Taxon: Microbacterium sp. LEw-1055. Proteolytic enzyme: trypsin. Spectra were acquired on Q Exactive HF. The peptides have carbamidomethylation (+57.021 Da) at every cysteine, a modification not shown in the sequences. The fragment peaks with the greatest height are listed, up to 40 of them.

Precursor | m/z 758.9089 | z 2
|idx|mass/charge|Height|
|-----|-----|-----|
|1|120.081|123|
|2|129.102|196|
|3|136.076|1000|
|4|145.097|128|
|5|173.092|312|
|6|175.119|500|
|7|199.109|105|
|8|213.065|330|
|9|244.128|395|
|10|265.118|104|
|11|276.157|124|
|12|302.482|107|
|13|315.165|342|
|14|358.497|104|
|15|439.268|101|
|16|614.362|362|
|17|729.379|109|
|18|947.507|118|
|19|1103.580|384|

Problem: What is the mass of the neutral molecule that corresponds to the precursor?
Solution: 1515.803 Da, found by subtracting 1.00728 from the m/z and multiplying the difference by 2.

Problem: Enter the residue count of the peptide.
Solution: Residue count: 16.

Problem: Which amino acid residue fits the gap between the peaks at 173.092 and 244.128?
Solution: Here the gap is 71.036, a match for alanine (A) with its residue mass of 71.037.

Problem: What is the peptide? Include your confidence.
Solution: TAAAVGVAFDGTPLAR 99%

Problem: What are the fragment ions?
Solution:
175.119  y1
614.362  y6
729.379  y7
1103.580  y11
173.092  b2
244.128  b3
315.165  b4
439.268  y4-NH3
145.097  a2
199.109  TP internal
120.081  immonium F

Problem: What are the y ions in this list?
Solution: y1, y6, y7 and y11.

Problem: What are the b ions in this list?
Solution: b2, b3 and b4.

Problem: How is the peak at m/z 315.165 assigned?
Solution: m/z 315.165 corresponds to b4, i.e. the first 4 residues (TAAA), charge 1+.

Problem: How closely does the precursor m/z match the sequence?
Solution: Compared with the calculated m/z (758.9095), the error amounts to -0.9 ppm.